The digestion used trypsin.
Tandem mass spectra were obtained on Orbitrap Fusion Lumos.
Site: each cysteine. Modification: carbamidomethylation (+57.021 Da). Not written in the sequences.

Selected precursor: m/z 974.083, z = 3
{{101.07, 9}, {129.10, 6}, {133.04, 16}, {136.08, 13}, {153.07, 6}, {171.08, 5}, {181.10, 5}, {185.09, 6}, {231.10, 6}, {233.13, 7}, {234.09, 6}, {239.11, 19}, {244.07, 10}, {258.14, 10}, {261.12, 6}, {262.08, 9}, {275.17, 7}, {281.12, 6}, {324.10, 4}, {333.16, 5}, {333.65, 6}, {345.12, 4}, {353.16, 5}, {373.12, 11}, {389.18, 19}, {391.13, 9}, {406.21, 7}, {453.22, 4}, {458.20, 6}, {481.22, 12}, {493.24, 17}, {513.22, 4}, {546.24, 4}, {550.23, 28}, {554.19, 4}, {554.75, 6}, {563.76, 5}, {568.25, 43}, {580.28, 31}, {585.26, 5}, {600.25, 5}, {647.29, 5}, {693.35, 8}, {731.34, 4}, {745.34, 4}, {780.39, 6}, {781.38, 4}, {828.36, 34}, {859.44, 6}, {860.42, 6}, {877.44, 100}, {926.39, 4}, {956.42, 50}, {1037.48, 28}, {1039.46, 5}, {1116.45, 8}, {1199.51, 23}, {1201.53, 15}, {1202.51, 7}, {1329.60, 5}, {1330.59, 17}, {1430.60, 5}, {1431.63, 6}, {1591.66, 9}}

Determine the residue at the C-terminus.
The residue is lysine (K).

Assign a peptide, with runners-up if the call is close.
THNGASPYQCTICTEYCPSLSSMQK
Probability correct: 0.99

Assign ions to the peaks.
275.17 = y2, 406.21 = y3, 493.24 = y4, 580.28 = y5, 693.35 = y6, 780.39 = y7, 877.44 = y8, 1037.48 = y9, 1329.60 = y11, 239.11 = b2, 353.16 = b3, 481.22 = b5, 568.25 = b6, 333.16 = b7^2+, 828.36 = b8, 956.42 = b9, 1116.45 = b10, 1330.59 = b12, 1591.66 = b14, 129.10 = y1-H2O, 258.14 = y2-NH3, 389.18 = y3-NH3, 859.44 = y8-H2O, 860.42 = y8-NH3, 550.23 = b6-H2O, 647.29 = b7-H2O, 600.25 = b11-H2O^2+, 453.22 = a5, 185.09 = SP internal, 231.10 = TE internal, 233.13 = PY-CO internal, 234.09 = CT-CO internal, 244.07 = CT-H2O internal, 261.12 = PY internal, 262.08 = CT internal, 324.10 = YC internal, 345.12 = CPS internal, 373.12 = CTE-H2O internal, 391.13 = CTE internal, 458.20 = CPSL internal, 554.19 = CTEY internal, 101.07 = imm Q, 133.04 = imm C(cam), 136.08 = imm Y

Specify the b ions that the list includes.
b2, b3, b5, b6, b7, b8, b9, b10, b12 and b14.

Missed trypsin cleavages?
None.

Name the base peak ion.
The signal at m/z 877.44 corresponds to y8, namely the last 8 residues (PSLSSMQK), charge 1+.